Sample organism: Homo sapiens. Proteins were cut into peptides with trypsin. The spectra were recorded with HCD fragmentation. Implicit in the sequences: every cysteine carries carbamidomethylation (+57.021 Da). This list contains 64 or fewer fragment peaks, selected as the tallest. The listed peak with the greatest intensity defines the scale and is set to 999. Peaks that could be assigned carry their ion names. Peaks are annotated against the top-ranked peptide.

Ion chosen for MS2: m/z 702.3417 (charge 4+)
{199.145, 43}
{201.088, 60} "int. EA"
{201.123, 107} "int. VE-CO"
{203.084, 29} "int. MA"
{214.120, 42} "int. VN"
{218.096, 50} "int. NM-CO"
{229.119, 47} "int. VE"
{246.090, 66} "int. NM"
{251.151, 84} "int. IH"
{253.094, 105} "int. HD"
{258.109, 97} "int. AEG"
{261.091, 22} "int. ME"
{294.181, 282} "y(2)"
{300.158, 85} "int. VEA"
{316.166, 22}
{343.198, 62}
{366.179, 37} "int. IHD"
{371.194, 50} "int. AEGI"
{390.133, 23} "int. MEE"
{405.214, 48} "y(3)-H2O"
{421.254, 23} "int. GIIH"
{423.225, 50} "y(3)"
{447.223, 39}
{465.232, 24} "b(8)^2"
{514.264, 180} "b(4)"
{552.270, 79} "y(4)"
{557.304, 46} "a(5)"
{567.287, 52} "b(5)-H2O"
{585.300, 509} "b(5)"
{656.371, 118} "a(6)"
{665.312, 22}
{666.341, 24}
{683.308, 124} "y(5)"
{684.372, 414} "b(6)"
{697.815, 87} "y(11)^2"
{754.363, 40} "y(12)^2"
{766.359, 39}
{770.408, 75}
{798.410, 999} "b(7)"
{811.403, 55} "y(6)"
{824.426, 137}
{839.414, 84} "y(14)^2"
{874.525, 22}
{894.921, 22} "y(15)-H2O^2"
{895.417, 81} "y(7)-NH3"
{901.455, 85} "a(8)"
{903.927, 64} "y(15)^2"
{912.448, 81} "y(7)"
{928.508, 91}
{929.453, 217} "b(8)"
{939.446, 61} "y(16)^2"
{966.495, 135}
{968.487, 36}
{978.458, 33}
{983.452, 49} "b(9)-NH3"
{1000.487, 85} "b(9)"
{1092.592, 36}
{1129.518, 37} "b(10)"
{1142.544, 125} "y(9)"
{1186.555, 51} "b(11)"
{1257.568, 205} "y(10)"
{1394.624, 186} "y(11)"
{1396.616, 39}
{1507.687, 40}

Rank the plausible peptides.
ERVEAVNMAEGIIHDTETKMEEFK
Match confidence: very high, 99%
Runners-up: nothing close

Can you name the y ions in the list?
y2, y3, y4, y5, y6, y7, y9, y10, y11, y12, y14, y15 and y16.

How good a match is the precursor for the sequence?
Expected m/z 702.3401; deviation +2.3 ppm.

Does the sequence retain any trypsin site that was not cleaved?
It contains 2, located after R2 and K19.